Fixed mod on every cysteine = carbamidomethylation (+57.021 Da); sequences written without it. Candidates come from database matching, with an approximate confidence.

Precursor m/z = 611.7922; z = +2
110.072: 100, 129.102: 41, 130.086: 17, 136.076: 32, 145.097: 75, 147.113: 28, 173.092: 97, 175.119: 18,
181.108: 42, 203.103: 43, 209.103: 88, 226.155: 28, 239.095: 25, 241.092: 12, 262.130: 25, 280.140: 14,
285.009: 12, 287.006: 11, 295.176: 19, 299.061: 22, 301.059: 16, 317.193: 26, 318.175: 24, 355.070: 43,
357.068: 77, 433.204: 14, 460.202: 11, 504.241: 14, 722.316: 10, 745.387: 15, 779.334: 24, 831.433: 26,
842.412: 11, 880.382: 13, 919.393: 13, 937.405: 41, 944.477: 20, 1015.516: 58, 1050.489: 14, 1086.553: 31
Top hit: TALGTGSMADGNK, high
Formula: C48H83N15O20S | Error: +3.2 ppm | Source protein: Ion transport domain-containing protein (CHLRE_10g434600v5, A0A2K3DA34) | Position in protein: 1150-1162 | Organism: Chlamydomonas reinhardtii | Precursor neutral mass: 1221.570 Da | Order taken from the database: T1-A2, S7-M8, G11-N12
Identified fragments: 147.113 y1 | 318.175 y3 | 433.204 y4 | 504.241 y5 | 722.316 y7 | 779.334 y8 | 880.382 y9 | 937.405 y10 | 1050.489 y11 | 173.092 b2 | 129.102 y1-H2O | 130.086 y1-NH3 | 919.393 y10-H2O | 460.202 y10-H2O++ | 145.097 a2
Looks chimeric with: HAAAQALEDAAR (2+), giving 175.119 y1 | 209.103 b2 | 280.140 b3 | 317.193 y3 | 745.387 y7 | 944.477 y9 | 1015.516 y10 | 1086.553 y11

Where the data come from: Organism(s): Chlamydomonas reinhardtii. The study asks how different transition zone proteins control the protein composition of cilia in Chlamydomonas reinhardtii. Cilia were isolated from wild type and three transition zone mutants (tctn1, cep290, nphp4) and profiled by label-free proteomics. Conditions of this sample: strain: 21gr (CC-1690, mt+); genotype: wild type; material: cilia. Digested with trypsin. MS instrument: Q Exactive HF | fragmentation: HCD.